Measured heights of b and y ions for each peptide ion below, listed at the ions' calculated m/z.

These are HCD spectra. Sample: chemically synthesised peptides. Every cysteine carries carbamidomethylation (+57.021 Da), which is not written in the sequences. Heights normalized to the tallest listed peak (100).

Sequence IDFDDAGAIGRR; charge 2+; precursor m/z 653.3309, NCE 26
175.119	6	y1
229.118	4	b2
350.714	52	y7++
388.242	1	y3
408.228	37	y8++
465.741	2	y9++
539.275	100	y10++
596.789	5	y11++
606.241	4	b5
629.384	2	y6
700.421	5	y7
1131.543	2	b11

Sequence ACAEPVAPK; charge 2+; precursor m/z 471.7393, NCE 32
147.113	7	y1
232.075	62	b2
244.166	79	y2
256.166	4	y5++
303.112	15	b3
315.203	34	y3
414.271	3	y4
432.155	5	b4
436.221	20	y8++
511.324	80	y5
628.276	5	b6
640.366	26	y6
699.313	2	b7
711.404	100	y7
871.434	4	y8

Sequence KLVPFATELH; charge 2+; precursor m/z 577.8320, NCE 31
156.077	94	y1
242.186	11	b2
269.161	18	y2
341.255	52	b3
398.203	3	y3
407.708	12	y7++
457.243	6	y8++
499.251	7	y4
570.288	7	y5
717.357	7	y6
814.409	100	y7
886.503	8	b8
913.478	22	y8
999.587	7	b9
1026.562	6	y9

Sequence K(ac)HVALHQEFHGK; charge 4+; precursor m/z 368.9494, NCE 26
147.113	57	y1
171.100	11	y3++
204.134	63	y2
244.634	14	y4++
294.812	32	y7+++
308.172	63	b2
341.193	31	y3
356.186	8	y9+++
407.240	35	b3
428.743	26	b7++
434.895	100	y11+++
441.714	72	y7++
478.277	53	b4
488.262	22	y4
493.264	61	b8++
498.257	12	y8++
533.775	38	y9++
583.309	24	y10++
591.361	27	b5
617.304	10	y5
745.363	22	y6

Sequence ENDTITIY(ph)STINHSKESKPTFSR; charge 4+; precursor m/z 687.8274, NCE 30
175.119	1	y1
244.093	5	b2
304.164	7	y5++
359.120	4	b3
411.727	1	y7++
460.167	7	b4
540.296	2	y9++
573.632	3	y15+++
583.812	5	y10++
607.320	35	y5
652.341	7	y11++
654.642	27	y16+++
692.337	39	y17+++
709.363	15	y12++
714.663	1	b18+++
726.019	100	y18+++
763.714	16	y19+++
765.905	10	y13++
787.383	5	b7
797.397	3	y20+++
816.429	7	y14++
822.447	6	y7
835.739	4	y21+++
859.945	21	y15++
951.489	5	y8
981.459	58	y16++
1038.001	12	y17++
1088.525	13	y18++

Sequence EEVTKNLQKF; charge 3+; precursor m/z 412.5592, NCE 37
166.086	66	y1
259.092	16	b2
294.181	100	y2
389.235	13	y6++
422.240	48	y3
439.758	24	y7++
535.324	20	y4
649.367	41	y5
777.462	16	y6
878.509	20	y7

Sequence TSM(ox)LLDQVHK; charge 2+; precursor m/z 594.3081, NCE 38
147.113	30	y1
189.087	21	b2
284.172	100	y2
336.122	29	b3
383.240	17	y3
449.206	8	b4
511.299	19	y4
543.784	3	y9++
562.291	4	b5
626.326	63	y5
739.410	78	y6
852.494	49	y7
999.529	8	y8

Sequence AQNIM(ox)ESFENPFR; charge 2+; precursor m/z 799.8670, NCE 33
175.119	19	y1
200.103	100	b2
314.146	78	b3
322.187	6	y2
419.240	58	y3
427.230	14	b4
533.283	41	y4
574.265	5	b5
586.756	4	y9++
643.298	3	y10++
662.326	23	y5
700.319	1	y11++
703.308	3	b6
790.340	1	b7
809.394	30	y6
896.426	60	y7
1025.469	61	y8
1172.504	48	y9
1285.588	13	y10
1399.631	15	y11

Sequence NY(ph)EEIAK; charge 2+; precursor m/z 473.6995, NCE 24
147.113	43	y1
218.150	76	y2
331.234	25	y3
358.080	55	b2
416.678	4	y6++
460.277	28	y4
487.122	13	b3
589.319	98	y5
616.165	35	b4
729.249	15	b5
800.286	7	b6
832.349	100	y6

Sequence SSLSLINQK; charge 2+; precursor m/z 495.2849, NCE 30
147.113	3	y1
175.071	21	b2
275.171	7	y2
288.155	5	b3
308.195	1	y5++
375.187	5	b4
389.214	33	y3
408.253	4	y7++
488.271	1	b5
502.298	36	y4
615.382	33	y5
702.414	100	y6
815.499	29	y7
902.531	3	y8

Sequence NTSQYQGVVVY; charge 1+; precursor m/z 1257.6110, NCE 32
216.098	100	b2
281.150	5	y2
303.130	9	b3
431.188	48	b4
594.252	59	b5
664.366	3	y6
722.310	16	b6
779.332	32	b7
878.400	27	b8
977.469	11	b9

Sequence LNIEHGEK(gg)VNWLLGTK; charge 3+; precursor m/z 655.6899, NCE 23
147.113	9	y1
228.134	34	b2
305.182	14	y3
418.266	14	y4
465.774	5	y8++
518.265	18	b8++
531.350	20	y5
567.799	29	b9++
586.843	9	y9++
624.820	15	b10++
717.429	20	y6
717.860	8	b11++
748.404	22	y12++
774.402	7	b12++
793.384	14	b7
812.926	27	y13++
830.944	13	b13++
831.472	53	y7
869.468	100	y14++
926.489	48	y15++
930.541	16	y8
1035.522	10	b8

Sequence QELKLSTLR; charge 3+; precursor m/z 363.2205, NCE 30
175.119	26	y1
195.129	2	y3++
258.108	2	b2
288.203	27	y2
359.235	13	y6++
371.193	1	b3
389.251	39	y3
415.777	2	y7++
476.283	100	y4
589.367	56	y5
717.462	9	y6